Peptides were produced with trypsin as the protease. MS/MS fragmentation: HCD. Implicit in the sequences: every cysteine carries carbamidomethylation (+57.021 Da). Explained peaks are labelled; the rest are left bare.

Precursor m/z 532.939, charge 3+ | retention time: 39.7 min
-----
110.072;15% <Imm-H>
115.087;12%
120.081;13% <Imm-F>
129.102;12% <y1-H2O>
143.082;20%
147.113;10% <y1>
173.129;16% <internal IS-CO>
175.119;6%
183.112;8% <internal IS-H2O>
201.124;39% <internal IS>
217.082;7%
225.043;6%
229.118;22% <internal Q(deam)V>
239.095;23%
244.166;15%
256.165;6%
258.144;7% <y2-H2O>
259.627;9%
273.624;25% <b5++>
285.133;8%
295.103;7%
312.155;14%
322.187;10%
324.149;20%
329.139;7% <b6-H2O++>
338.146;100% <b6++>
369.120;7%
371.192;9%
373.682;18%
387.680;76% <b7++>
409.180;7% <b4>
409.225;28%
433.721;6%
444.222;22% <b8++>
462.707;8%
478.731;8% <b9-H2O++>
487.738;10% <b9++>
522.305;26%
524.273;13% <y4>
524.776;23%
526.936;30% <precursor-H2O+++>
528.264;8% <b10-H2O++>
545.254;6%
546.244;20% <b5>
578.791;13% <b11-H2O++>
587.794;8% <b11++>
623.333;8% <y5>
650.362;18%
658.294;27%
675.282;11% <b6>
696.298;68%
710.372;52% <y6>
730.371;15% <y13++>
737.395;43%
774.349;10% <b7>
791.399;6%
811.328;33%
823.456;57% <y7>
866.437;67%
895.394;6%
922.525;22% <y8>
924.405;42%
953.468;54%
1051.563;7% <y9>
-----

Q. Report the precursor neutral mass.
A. 1595.795 Da, i.e. (m/z − 1.00728) × 3.

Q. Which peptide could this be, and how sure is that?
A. HGVDHQ(deam)VISVTFEK (confident)

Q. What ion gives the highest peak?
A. The peak at m/z 338.146 is assigned to b6++, which represents the first 6 residues (HGVDHQ), charge 2+.

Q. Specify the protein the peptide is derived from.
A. Spliceosome associated factor 3, U4/U6 recycling protein (SART3, Q15020), residues 392 to 405.

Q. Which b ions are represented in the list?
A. b4, b5, b6, b7, b8, b9 and b11.